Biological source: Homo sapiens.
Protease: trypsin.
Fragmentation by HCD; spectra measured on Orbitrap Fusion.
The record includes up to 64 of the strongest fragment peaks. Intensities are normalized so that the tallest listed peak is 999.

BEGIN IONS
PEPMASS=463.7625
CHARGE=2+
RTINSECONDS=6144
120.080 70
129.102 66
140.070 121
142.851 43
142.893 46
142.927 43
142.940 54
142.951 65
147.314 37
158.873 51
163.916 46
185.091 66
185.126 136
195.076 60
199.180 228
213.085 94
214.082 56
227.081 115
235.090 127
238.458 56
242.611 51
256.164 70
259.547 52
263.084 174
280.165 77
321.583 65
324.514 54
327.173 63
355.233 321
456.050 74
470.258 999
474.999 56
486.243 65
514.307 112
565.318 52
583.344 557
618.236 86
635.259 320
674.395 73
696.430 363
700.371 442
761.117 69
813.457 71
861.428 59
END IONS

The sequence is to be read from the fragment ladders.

Precursor m/z = 463.7625, charge = 2+, neutral mass = 925.510 Da.

y ladder, read from the C-terminal end, beginning with water plus a proton (19.018):
y1 185.126: +166.108 = R(+10.01)
y2 256.164: +71.038 = A
y3 355.233: +99.069 = V
y4 470.258: +115.025 = D
y5 583.344: +113.086 = L/I
y6 696.430: +113.086 = L/I
Gap between the last y ion and the whole peptide (MH+): 230.09 = a gap consistent with E + T

What the steps support is [230.09]LLDVAR(+10); they leave the rest open. L stands for leucine or isoleucine, which have the same mass.

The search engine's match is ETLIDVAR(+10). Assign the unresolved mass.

Gap 230.09 -> ET (230.090)
Peptide mass: 925.511 Da (calculated).

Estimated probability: 99%
Assigned peaks:
185.126 y1
256.164 y2
355.233 y3
470.258 y4
583.344 y5
696.430 y6
213.085 b2-H2O